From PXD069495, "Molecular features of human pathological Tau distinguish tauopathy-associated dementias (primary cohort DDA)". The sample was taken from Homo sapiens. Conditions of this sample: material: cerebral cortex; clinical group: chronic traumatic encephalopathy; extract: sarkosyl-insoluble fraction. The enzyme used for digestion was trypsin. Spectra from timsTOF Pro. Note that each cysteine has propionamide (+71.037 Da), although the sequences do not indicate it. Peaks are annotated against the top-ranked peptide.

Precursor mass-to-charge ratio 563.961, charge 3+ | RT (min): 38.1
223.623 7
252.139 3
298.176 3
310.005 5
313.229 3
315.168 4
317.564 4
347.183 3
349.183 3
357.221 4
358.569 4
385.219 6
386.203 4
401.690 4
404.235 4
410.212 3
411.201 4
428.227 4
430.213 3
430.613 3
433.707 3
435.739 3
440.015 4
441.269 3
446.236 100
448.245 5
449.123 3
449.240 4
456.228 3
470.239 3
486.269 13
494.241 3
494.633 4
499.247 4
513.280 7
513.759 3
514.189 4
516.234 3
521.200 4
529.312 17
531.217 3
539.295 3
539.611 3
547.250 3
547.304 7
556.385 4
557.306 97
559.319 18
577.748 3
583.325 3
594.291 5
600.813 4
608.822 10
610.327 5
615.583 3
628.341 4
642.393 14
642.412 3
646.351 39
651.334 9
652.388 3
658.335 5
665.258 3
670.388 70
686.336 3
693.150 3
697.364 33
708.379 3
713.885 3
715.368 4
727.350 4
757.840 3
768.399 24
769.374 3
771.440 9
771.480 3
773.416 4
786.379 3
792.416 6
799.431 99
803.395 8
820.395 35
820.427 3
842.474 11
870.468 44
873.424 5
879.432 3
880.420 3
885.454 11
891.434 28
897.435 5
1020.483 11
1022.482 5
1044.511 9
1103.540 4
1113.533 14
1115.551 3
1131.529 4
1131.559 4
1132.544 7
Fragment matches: 349.18 = y_3; 446.24 = y_4; 223.62 = y_4^2+; 559.32 = y_5; 646.35 = y_6; 820.40 = y_7; 891.43 = y_8; 1020.48 = y_9; 385.22 = b_3; 486.27 = b_4; 557.31 = b_5; 670.39 = b_6; 799.43 = b_7; 870.47 = b_8; 435.74 = b_8^2+; 1044.51 = b_9; 1131.56 = b_10; 428.23 = y_4-H2O; 628.34 = y_6-H2O; 315.17 = y_6-NH3^2+; 873.42 = y_8-H2O; 1115.55 = y_10-H2O; 594.29 = y_11-NH3^2+; 539.30 = b_5-H2O; 652.39 = b_6-H2O; 513.76 = b_9-H2O^2+; 1113.53 = b_10-H2O; 357.22 = a_3; 529.31 = a_5; 642.39 = a_6; 771.44 = a_7; 842.47 = a_8; 298.18 = internal SLP
Peptide call: RVETALEACSLPSSR
Confidence: secure
Also possible: -
PTMs: only the fixed ones | Monoisotopic mass: 1688.8516 Da | Intensity explained: 68% | Protein: 1-phosphatidylinositol 4,5-bisphosphate phosphodiesterase beta-1 (PLCB1, Q9NQ66) | Residues the ladder does not order: R1-E3, S13-R15